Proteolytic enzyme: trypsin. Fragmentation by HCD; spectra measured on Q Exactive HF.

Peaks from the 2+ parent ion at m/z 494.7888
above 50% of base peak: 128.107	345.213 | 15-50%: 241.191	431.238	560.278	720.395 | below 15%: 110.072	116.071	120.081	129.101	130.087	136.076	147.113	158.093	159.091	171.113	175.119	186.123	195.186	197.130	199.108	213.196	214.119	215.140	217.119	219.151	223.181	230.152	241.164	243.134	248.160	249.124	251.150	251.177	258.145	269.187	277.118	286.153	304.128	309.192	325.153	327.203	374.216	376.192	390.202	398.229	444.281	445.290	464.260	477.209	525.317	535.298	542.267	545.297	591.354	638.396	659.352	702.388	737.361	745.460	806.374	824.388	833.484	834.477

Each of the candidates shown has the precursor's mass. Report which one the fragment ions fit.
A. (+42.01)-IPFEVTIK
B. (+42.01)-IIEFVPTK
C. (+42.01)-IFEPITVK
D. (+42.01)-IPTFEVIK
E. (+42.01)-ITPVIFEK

B

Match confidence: 90%
Matched peaks: y1 +K (147.11) | y2 +T (248.16) | y3 +P (345.21) | y4 +V (444.28) | y5 +F (591.35) | y6 +E (720.40) | y7 +I (833.48) | b2 +(+42.01)-II (269.19) | b3 +E (398.23) | b4 +F (545.30) | y1-H2O (129.10) | y1-NH3 (130.09) | y2-H2O (230.15) | y3-H2O (327.20) | y6-H2O (702.39) | b2-H2O (251.18) | a1 (128.11) | a2 (241.19) | int. PT-CO (171.11) | int. VP (197.13) | int. PT (199.11) | int. IE-CO (215.14) | int. IE (243.13) | int. EF-CO (249.12) | int. EF (277.12) | int. IEF (390.20) | imm. F (120.08)